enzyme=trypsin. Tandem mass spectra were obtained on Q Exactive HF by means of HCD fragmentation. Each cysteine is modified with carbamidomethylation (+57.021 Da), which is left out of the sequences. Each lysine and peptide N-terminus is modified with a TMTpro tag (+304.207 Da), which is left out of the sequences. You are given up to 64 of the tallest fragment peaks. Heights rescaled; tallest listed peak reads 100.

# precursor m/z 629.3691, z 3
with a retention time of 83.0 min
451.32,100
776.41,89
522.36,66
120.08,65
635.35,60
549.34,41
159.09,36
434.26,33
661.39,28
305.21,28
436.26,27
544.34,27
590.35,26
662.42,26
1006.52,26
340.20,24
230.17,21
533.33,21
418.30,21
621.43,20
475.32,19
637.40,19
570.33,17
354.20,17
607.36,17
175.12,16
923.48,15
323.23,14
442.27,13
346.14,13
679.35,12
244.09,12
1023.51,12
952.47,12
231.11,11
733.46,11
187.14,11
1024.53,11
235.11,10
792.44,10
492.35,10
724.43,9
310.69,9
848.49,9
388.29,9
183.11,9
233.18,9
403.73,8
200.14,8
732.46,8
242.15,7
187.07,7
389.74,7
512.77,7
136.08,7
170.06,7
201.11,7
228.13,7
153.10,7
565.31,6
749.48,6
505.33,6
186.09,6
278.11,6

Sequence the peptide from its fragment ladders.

With m/z 629.3691 and charge 3+, the precursor has a neutral mass of 1885.085 Da.

y series, read from the C-terminus, beginning at water plus a proton (19.018):
y1 451.32: +432.30 = K(+304.21)
y2 522.36: +71.04 = A
y3 621.43: +99.07 = V
y4 749.48: +128.05 = Q
Last y ion to whole peptide (MH+): 1136.61 = a stretch that the mass alone does not identify

b series, N-terminal end first, starting from the mass of a proton (1.007):
b1 434.26: +433.25 = E with the terminal +304.21
b2 533.33: +99.07 = V
b3 590.35: +57.02 = G
b4 661.39: +71.04 = A
b5 776.41: +115.02 = D
b6 923.48: +147.07 = F
b7 1024.53: +101.05 = T

Given the precursor mass, the b ion at 1024.53 and the y ion at 749.48 break bonds that are 113.09 apart: L/I

The peptide assignment is EVGADFTIQVAK, for which the calculated mass is 1885.081 Da. The masses do not tell L from I, so that choice is not read from the ladders.

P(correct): 0.99
Interpreted peaks: y1 = 451.32, b5 = 776.41, y2 = 522.36, immonium F = 120.08, b1 = 434.26, b4 = 661.39, cleaved tag = 305.21, b3 = 590.35, b7-H2O = 1006.52, b2 = 533.33, y3 = 621.43, b6 = 923.48, GAD internal = 244.09, b7 = 1024.53, QV-CO internal = 200.14, y4-NH3 = 732.46, IQ internal = 242.15, AD internal = 187.07, QV internal = 228.13, y4 = 749.48, a2 = 505.33